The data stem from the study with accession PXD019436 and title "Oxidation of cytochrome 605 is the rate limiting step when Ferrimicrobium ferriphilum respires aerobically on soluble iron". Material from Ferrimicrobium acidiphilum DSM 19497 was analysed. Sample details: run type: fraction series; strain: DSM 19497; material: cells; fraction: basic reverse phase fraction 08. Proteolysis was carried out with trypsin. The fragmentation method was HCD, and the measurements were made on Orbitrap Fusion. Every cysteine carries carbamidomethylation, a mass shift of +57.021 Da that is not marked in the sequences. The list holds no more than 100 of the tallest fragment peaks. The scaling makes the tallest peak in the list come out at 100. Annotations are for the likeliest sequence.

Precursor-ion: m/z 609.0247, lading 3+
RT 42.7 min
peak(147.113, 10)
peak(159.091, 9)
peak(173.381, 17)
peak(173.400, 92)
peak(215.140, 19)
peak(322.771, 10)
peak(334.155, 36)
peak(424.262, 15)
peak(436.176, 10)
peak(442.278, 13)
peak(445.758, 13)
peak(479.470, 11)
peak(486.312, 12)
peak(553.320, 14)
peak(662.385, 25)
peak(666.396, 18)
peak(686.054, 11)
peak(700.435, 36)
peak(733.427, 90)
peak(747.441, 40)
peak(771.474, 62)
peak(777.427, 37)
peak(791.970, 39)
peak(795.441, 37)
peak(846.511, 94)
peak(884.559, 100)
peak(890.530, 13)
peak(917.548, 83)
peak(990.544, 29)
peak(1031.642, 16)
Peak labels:
y1+ 147.11
imm. W 159.09
a2+ 215.14
b9-H2O++ 445.76
y5+ 662.39
y6+ 733.43
b8-H2O+ 777.43
y15++ 791.97
b8+ 795.44
y7+ 846.51
y8+ 917.55
Proposed sequence: ELGAKPAQIALAW[+31.9898]LLAK (confidence 35%); alternatively something unlisted (confidence 65%)